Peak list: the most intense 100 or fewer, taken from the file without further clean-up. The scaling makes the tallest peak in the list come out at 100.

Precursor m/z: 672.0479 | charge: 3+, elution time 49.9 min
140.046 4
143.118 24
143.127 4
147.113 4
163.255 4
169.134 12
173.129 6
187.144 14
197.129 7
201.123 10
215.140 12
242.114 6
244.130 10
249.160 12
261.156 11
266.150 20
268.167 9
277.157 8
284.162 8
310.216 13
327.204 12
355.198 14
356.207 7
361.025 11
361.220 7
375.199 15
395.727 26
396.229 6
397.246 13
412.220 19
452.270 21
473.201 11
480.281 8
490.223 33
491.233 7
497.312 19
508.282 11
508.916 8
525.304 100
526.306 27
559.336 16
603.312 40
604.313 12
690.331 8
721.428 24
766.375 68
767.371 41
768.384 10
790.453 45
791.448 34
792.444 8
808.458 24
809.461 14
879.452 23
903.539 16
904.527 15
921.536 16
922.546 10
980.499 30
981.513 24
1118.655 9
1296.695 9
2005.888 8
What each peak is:
143.118 → a1
147.113 → y1
169.134 → internal PV-CO
173.129 → internal SL-CO
187.144 → internal LT-CO
197.129 → internal PV
201.123 → internal SL
215.140 → internal LT
242.114 → internal PSG
244.130 → y2-NH3
249.160 → internal LY-CO
261.156 → y2
266.150 → internal PVS-H2O
268.167 → b2
277.157 → internal LY
284.162 → internal PVS
310.216 → internal LPV
327.204 → a3
355.198 → b3
375.199 → y3
397.246 → internal LPVS
412.220 → b4
473.201 → y4-NH3
490.223 → y4
497.312 → a5
525.304 → b5
526.306 → b5 M+1
603.312 → y5
604.313 → y5 M+1
721.428 → b7
766.375 → y6
790.453 → b8-H2O
808.458 → b8
809.461 → b8 M+1
879.452 → y7
903.539 → b9-H2O
921.536 → b9
922.546 → b9 M+1
980.499 → y8
Peptide matches:
1) [Carbamidomethyl]-LPSGLPVSLLTLYLDNNK | 0.75
2) anything else | 0.25
Neutral mass: 2013.122 Da

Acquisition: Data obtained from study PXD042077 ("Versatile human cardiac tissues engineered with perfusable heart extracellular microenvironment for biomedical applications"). Source species: Sus scrofa domesticus. Sample conditions: material: decellularized heart extracellular matrix hydrogel. The digest was prepared with trypsin. Instrument used: Q Exactive HF. Fragmentation used: HCD.